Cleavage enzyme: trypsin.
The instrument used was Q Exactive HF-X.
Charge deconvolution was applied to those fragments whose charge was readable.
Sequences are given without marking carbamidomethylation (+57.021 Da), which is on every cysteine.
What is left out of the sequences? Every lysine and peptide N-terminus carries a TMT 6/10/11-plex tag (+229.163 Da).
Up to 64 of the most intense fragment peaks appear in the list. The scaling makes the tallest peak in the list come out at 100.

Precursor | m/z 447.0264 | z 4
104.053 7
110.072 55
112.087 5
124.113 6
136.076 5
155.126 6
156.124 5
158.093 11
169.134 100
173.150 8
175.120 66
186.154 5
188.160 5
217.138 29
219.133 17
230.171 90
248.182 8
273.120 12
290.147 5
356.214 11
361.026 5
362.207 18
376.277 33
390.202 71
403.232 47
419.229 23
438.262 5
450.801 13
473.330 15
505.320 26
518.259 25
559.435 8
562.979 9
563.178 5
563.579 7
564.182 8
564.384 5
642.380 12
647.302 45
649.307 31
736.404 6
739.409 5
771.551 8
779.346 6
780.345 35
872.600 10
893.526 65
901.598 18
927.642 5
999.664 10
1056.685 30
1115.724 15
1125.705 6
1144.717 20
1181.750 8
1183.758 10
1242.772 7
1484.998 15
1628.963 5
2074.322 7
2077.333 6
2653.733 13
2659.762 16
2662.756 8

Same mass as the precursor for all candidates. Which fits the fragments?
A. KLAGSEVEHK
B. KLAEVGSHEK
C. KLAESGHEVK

Chosen: B (KLAEVGSHEK).

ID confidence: 99%
Peak identities: 376.277 (y1) | 505.320 (y2) | 642.380 (y3) | 771.551 (b3) | 450.801 (b4^2+) | 999.664 (b5) | 1056.685 (b6) | 1125.705 (b7-H2O) | 559.435 (a1) | 110.072 (imm. H) | 230.171 (intact tag)